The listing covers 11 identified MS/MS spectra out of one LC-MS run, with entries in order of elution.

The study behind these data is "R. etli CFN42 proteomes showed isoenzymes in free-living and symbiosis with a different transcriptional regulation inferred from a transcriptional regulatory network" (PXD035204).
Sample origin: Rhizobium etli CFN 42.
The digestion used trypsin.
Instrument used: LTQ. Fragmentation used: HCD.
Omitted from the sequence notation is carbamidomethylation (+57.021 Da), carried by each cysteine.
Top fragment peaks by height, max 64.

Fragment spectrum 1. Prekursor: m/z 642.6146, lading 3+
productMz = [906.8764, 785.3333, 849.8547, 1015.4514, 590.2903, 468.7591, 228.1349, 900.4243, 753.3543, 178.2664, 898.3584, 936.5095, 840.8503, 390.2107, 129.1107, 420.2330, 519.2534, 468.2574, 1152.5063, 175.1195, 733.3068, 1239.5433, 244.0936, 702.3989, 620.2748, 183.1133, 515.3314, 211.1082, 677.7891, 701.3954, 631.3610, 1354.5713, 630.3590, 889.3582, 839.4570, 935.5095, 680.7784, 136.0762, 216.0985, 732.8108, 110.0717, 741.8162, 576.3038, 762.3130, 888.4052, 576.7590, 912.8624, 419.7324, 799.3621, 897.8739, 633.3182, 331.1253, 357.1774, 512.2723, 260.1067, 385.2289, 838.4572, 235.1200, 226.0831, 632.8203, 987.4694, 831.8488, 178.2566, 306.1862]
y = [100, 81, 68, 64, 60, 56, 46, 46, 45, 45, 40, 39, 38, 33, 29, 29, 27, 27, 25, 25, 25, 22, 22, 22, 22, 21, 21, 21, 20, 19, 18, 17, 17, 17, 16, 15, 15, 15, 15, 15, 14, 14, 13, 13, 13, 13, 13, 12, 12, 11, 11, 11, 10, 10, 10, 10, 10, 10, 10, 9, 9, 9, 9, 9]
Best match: INESQDSHDFYAETNR - near certain, 99%
Molecular formula: C80H116N24O32
Cleavages seen: 14 of 15
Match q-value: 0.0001
Peaks accounted for: 110.07 imm(H); 136.08 imm(Y); 175.12 y1; 211.11 b2-NH3; 216.10 SQ internal; 226.08 NE-H2O internal; 228.13 b2; 244.09 NE internal; 331.13 NES internal; 357.18 b3; 390.21 y3; 519.25 y4; 576.76 y9++; 590.29 y5; 620.27 y10++; 677.79 y11++; 732.81 y12-H2O++; 733.31 y12-NH3++; 741.82 y12++; 753.35 y6; 785.33 y13++; 840.85 y14-H2O++; 849.85 y14++; 897.87 y15-H2O++; 898.36 y15-NH3++; 900.42 y7; 906.88 y15++; 1015.45 y8; 1152.51 y9; 1239.54 y10; 1354.57 y11

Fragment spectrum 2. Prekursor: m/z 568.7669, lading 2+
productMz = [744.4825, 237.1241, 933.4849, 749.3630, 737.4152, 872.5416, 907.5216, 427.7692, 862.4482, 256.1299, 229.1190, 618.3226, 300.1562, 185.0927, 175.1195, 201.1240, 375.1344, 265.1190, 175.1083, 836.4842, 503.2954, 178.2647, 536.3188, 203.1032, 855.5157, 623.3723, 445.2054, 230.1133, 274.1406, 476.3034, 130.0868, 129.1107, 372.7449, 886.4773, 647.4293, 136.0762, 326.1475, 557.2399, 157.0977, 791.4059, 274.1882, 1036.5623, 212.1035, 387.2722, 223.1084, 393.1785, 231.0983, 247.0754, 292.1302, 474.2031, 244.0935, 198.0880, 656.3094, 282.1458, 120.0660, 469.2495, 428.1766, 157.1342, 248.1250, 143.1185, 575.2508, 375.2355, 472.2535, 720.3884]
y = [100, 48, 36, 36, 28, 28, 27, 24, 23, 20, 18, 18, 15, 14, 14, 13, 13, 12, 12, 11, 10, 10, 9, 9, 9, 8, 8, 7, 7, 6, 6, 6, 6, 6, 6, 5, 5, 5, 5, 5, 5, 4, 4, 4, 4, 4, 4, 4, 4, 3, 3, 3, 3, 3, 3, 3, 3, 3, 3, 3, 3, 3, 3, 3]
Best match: MDQVTVGGTQT - very likely, 90%
Molecular formula: C45H77N13O19S
Cleavages seen: 6 of 10
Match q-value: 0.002
Peaks accounted for: 120.07 y1; 230.11 y2-H2O; 231.10 y2-NH3; 247.08 b2; 248.13 y2; 375.13 b3; 445.21 y5-H2O; 474.20 b4; 557.24 b5-H2O; 575.25 b5; 656.31 b6-H2O
Likely interfering peptide: TTALMDQSIR (2+, m/z 568.29): 175.12 y1; 203.10 b2; 274.14 b3; 375.24 y3; 503.30 y4; 618.32 y5; 749.36 y6; 862.45 y7; 933.48 y8

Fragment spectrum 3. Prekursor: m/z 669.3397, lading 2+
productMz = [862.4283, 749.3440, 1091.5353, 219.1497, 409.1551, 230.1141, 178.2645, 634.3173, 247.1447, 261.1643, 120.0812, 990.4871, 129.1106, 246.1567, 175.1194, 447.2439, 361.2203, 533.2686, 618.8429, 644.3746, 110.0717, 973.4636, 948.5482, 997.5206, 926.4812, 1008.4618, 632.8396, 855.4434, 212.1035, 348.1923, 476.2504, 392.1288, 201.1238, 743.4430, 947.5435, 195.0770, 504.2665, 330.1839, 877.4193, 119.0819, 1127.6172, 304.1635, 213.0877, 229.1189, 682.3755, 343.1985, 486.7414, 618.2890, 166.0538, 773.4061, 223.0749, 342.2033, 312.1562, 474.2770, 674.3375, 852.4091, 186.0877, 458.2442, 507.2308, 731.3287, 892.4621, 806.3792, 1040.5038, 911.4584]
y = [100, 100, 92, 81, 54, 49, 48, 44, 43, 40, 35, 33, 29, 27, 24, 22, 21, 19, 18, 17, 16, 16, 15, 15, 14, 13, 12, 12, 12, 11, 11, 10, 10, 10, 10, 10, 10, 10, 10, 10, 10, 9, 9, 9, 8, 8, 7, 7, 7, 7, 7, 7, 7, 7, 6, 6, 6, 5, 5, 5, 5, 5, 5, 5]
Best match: FVTQIDTGDSVR - near certain, 99%
Molecular formula: C57H92N16O21
Cleavages seen: 9 of 11
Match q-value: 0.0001
Peaks accounted for: 120.08 imm(F); 175.12 y1; 201.12 VT internal; 212.10 TQ-H2O internal; 219.15 a2; 229.12 ID internal; 230.11 TQ internal; 247.14 b2; 330.18 b3-H2O; 343.20 TQI internal; 348.19 b3; 361.22 y3; 458.24 b4-H2O; 476.25 b4; 486.74 y9-H2O++; 533.27 y5; 634.32 y6; 731.33 y7-H2O; 749.34 y7; 862.43 b8; 973.46 y9-NH3; 990.49 y9; 1091.54 y10

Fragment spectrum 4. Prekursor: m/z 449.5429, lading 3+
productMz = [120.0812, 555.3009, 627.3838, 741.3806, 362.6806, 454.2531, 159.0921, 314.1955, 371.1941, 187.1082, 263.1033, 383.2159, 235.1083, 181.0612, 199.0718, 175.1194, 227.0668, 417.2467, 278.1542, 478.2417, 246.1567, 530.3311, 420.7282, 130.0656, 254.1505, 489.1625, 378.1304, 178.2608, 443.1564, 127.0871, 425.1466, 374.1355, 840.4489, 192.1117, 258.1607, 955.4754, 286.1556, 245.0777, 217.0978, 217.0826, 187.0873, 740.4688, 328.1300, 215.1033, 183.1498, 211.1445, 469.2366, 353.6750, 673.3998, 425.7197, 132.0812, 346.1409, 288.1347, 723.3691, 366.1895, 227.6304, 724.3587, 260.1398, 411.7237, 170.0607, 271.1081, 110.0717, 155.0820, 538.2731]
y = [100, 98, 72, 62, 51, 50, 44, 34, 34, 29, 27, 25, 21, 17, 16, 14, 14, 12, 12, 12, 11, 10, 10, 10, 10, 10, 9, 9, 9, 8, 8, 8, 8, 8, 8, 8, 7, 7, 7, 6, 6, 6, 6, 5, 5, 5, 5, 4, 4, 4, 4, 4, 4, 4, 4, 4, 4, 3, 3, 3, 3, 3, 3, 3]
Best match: EDFDVWTAHAR - near certain, 99%
Molecular formula: C60H83N17O19
Cleavages seen: 9 of 10
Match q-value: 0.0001
Peaks accounted for: 110.07 imm(H); 120.08 imm(F); 159.09 imm(W); 175.12 y1; 187.11 DV-CO internal; 192.11 y3++; 215.10 DV internal; 217.08 a2; 227.07 b2-H2O; 227.63 y4++; 235.11 DF-CO internal; 245.08 b2; 246.16 y2; 258.16 VW-CO internal; 260.14 WT-CO internal; 263.10 DF internal; 278.15 y5++; 286.16 VW internal; 288.13 WT internal; 362.68 y6-NH3++; 366.19 y3-NH3; 371.19 y6++; 374.14 b3-H2O; 378.13 DFD internal; 383.22 y3; 411.72 y7-H2O++; 420.73 y7++; 454.25 y4; 469.24 y8-H2O++; 478.24 y8++; 489.16 b4-H2O; 538.27 y5-NH3; 555.30 y5; 723.37 y6-H2O; 724.36 y6-NH3; 741.38 y6; 840.45 y7; 955.48 y8

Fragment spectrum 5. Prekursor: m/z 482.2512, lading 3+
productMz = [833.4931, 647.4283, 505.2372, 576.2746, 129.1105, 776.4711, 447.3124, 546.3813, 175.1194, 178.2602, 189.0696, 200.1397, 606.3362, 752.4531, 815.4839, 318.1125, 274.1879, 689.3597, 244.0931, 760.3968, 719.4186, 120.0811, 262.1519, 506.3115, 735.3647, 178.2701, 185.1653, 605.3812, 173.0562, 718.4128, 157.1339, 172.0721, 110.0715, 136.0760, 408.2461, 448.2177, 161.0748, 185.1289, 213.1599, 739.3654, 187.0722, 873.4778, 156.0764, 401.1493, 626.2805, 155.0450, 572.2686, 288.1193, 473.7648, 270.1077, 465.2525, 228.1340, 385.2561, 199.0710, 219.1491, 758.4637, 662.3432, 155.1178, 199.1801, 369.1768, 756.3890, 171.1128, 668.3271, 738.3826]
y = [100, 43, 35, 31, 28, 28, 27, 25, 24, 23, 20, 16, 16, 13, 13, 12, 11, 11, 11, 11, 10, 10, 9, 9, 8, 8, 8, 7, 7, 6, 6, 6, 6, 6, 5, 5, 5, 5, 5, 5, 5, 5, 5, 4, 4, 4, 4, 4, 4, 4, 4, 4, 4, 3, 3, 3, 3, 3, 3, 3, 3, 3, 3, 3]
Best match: GNASEIIALAGGESR - near certain, 99%
Molecular formula: C59H101N19O23
Cleavages seen: 9 of 14
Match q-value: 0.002
Peaks accounted for: 155.05 b2-NH3; 172.07 b2; 175.12 y1; 244.09 GGE internal; 262.15 y2; 270.11 ASE-H2O internal; 288.12 ASE internal; 448.22 y4; 505.24 y5; 572.27 b6; 576.27 y6; 668.33 b7-NH3; 689.36 y7; 738.38 b8-H2O; 739.37 b8-NH3; 756.39 b8; 760.40 y8; 873.48 y9

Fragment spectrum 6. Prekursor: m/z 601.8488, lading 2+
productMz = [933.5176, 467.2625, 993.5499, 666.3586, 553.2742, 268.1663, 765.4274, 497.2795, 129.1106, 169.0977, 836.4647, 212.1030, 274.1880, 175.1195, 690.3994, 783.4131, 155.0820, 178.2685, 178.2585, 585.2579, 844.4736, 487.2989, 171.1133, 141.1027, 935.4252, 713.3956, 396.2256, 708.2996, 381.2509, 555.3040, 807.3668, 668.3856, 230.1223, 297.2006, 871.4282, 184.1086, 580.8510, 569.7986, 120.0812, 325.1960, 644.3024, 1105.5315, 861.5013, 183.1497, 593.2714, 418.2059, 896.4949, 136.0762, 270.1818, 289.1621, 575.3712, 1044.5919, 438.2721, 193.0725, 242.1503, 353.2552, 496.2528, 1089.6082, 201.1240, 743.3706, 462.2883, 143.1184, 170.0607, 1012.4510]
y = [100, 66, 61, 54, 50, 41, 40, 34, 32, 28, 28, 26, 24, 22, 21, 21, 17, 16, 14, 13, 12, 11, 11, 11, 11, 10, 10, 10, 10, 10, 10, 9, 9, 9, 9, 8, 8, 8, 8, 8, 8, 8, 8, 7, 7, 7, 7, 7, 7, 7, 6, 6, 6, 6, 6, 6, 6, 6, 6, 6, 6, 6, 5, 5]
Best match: LGVPAVLGSFSR - near certain, 99%
Molecular formula: C55H91N15O15
Cleavages seen: 9 of 11
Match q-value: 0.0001
Peaks accounted for: 120.08 imm(F); 143.12 a2; 171.11 b2; 175.12 y1; 268.17 VPA internal; 270.18 b3; 381.25 PAVL internal; 438.27 b5; 467.26 y9++; 496.25 y4; 553.27 y5; 666.36 y6; 765.43 y7; 836.46 y8; 933.52 y9; 1089.61 y11

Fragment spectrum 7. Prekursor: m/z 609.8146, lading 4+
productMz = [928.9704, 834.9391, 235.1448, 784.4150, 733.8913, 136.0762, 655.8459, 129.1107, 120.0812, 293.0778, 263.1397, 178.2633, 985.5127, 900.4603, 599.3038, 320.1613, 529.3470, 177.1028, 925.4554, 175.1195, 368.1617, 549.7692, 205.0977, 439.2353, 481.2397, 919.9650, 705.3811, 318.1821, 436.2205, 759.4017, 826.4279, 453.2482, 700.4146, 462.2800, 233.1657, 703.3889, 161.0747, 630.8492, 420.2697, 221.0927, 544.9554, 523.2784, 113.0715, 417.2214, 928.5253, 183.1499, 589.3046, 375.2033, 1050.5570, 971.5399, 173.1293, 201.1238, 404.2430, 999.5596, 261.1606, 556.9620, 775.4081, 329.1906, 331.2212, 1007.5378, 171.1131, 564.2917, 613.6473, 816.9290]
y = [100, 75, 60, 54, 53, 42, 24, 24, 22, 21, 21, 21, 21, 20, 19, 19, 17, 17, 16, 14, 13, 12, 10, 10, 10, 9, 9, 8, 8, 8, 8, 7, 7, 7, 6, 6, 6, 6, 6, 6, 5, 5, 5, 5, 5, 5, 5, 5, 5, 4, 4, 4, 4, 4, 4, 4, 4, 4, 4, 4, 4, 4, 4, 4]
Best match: VYGFLGMTTGVIVHGLSDEERR - near certain, 99%
Molecular formula: C107H170N30O33S
Cleavages seen: 16 of 21
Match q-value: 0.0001
Peaks accounted for: 120.08 imm(F); 136.08 imm(Y); 171.11 LG internal; 173.13 LS-CO internal; 175.12 y1; 177.10 GF-CO internal; 201.12 LS internal; 205.10 GF internal; 221.09 YG internal; 233.17 FL-CO internal; 235.14 a2; 261.16 FL internal; 263.14 b2; 318.18 GFL internal; 320.16 b3; 331.22 y2; 368.16 YGF internal; 375.20 GFLG internal; 481.24 y8++; 523.28 y14+++; 549.77 y9++; 556.96 y15+++; 589.30 y4; 599.30 y10++; 655.85 y11++; 705.38 y12++; 733.89 y13++; 775.41 y14-H2O++; 784.42 y14++; 826.43 y15-NH3++; 834.94 y15++; 900.46 y16++; 919.97 y17-H2O++; 928.97 y17++; 985.51 y18++

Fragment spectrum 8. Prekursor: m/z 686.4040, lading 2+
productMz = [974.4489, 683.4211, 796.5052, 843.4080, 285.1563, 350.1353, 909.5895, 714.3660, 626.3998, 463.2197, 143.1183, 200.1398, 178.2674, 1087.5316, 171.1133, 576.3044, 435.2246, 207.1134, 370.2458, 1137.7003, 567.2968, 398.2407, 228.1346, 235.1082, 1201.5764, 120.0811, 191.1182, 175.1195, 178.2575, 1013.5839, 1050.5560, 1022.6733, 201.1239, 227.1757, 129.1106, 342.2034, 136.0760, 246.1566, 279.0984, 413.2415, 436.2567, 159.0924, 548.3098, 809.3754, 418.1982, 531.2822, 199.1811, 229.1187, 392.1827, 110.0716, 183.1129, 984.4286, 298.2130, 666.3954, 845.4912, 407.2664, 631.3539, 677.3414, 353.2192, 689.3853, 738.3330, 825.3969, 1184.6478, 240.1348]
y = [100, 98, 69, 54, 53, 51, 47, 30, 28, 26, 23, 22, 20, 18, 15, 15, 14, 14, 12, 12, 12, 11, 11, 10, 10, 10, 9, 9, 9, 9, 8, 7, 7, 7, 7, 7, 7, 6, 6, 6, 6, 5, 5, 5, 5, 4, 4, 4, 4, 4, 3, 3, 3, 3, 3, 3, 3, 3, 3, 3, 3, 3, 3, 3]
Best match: AYDILIGPGLIAR - near certain, 99%
Molecular formula: C64H106N16O17
Cleavages seen: 8 of 12
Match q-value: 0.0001
Peaks accounted for: 136.08 imm(Y); 143.12 IG-CO internal; 171.11 IG internal; 175.12 y1; 199.18 IL-CO internal; 201.12 DI-CO internal; 207.11 a2; 227.18 IL internal; 229.12 DI internal; 235.11 b2; 246.16 y2; 279.10 YD internal; 298.21 LIA internal; 342.20 DIL internal; 350.14 b3; 392.18 YDI internal; 435.22 a4; 463.22 b4; 548.31 a5; 576.30 b5; 626.40 y6; 666.40 y7-NH3; 683.42 y7; 689.39 b6; 796.51 y8; 909.59 y9; 1022.67 y10; 1137.70 y11

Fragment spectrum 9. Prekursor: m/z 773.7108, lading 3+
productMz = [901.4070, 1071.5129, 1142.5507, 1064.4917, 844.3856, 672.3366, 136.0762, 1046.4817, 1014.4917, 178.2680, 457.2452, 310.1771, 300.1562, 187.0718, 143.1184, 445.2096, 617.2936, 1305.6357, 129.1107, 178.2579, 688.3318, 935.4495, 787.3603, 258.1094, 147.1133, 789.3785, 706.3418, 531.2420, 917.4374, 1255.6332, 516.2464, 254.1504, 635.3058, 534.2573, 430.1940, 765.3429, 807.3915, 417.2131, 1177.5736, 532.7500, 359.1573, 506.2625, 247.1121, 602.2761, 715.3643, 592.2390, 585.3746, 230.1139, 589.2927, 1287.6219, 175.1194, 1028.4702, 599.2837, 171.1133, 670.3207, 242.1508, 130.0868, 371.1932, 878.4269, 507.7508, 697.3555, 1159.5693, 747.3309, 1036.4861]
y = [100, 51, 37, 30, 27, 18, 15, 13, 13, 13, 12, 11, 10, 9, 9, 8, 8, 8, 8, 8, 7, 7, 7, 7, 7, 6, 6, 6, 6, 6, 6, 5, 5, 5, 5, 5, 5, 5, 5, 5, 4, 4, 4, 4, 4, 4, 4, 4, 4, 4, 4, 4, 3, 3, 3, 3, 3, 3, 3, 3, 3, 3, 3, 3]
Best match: EGIYATATQEIAGLGGDSQFYK - near certain, 99%
Molecular formula: C103H155N25O36
Cleavages seen: 18 of 21
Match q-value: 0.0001
Peaks accounted for: 130.09 y1-NH3; 136.08 imm(Y); 143.12 GI-CO internal; 147.11 y1; 171.11 GI internal; 187.07 b2; 230.11 TQ internal; 242.15 IAG internal; 258.11 QE internal; 300.16 b3; 310.18 y2; 359.16 TQE internal; 371.19 QEI internal; 430.19 ATQE internal; 445.21 b4-H2O; 457.25 y3; 506.26 a5; 507.75 y9++; 516.25 b5-H2O; 534.26 b5; 617.29 b6-H2O; 635.31 b6; 672.34 y5; 688.33 b7-H2O; 706.34 b7; 787.36 y6; 789.38 b8-H2O; 807.39 b8; 844.39 y7; 901.41 y8; 917.44 b9-H2O; 935.45 b9; 1014.49 y9; 1046.48 b10-H2O; 1064.49 b10; 1071.51 y10; 1142.55 y11; 1159.57 b11-H2O; 1177.57 b11; 1255.63 y12; 1287.62 b13-H2O; 1305.64 b13

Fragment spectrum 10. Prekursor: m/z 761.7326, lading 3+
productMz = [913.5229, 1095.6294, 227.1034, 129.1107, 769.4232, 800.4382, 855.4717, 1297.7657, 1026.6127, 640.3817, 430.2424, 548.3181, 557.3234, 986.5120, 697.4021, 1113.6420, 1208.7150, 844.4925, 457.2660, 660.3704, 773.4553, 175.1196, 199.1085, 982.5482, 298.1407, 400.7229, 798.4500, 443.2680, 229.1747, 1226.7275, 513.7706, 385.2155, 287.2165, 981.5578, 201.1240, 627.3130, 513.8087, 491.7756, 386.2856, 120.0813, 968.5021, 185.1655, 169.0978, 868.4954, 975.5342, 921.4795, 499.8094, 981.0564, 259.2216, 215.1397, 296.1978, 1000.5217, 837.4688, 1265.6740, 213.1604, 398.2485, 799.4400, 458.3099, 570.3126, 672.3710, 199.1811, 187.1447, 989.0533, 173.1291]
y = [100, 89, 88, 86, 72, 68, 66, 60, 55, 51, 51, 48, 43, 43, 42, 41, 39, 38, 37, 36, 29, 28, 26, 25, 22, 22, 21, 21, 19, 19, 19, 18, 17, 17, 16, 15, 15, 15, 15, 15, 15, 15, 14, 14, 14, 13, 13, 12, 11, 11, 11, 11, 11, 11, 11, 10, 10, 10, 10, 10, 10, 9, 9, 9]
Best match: IVSWATAGVDPSIMGTGPIPASR - very likely, 90%
Molecular formula: C101H163N27O31S
Cleavages seen: 9 of 22
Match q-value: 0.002
Peaks accounted for: 175.12 y1; 185.17 a2; 213.16 b2; 430.24 y4; 640.38 y6; 697.40 y7; 798.45 y8; 837.47 y9-H2O; 855.47 y9; 968.50 y10-H2O; 986.51 y10; 1000.52 b10; 1265.67 y13-H2O

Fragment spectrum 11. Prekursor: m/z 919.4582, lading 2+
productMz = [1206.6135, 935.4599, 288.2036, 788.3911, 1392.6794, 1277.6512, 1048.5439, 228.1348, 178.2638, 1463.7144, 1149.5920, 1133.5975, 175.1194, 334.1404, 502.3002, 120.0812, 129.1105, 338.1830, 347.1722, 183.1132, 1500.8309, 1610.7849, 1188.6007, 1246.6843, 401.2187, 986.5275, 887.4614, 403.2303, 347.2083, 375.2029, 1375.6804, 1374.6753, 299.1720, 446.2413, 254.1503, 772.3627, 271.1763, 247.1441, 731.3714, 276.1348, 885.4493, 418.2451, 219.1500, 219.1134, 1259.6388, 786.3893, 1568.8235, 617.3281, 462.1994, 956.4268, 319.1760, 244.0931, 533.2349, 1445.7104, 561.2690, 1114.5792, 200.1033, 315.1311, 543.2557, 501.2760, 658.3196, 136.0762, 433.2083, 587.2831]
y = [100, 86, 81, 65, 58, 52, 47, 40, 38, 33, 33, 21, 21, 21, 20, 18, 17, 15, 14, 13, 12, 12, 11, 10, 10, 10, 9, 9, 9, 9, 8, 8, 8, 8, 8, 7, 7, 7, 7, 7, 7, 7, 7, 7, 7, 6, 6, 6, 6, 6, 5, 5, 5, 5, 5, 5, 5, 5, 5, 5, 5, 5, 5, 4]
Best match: GAVFADAGTLFGNDVDLR - near certain, 99%
Molecular formula: C81H124N22O27
Cleavages seen: 15 of 17
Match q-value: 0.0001
Peaks accounted for: 120.08 imm(F); 175.12 y1; 219.11 FA internal; 219.15 VF-CO internal; 228.13 b3; 244.09 DAG internal; 247.14 VF internal; 271.18 y2-NH3; 288.20 y2; 315.13 ADAG internal; 334.14 FAD internal; 347.21 a4; 375.20 b4; 403.23 y3; 418.25 a5; 433.21 VFAD internal; 446.24 b5; 502.30 y4; 543.26 b6-H2O; 561.27 b6; 617.33 y5; 731.37 y6; 772.36 b9-H2O; 788.39 y7; 885.45 b10-H2O; 935.46 y8; 1048.54 y9; 1149.59 y10; 1188.60 y11-H2O; 1206.61 y11; 1259.64 y12-H2O; 1277.65 y12; 1374.68 y13-H2O; 1375.68 y13-H2O iso1; 1392.68 y13; 1445.71 y14-H2O; 1463.71 y14; 1610.78 y15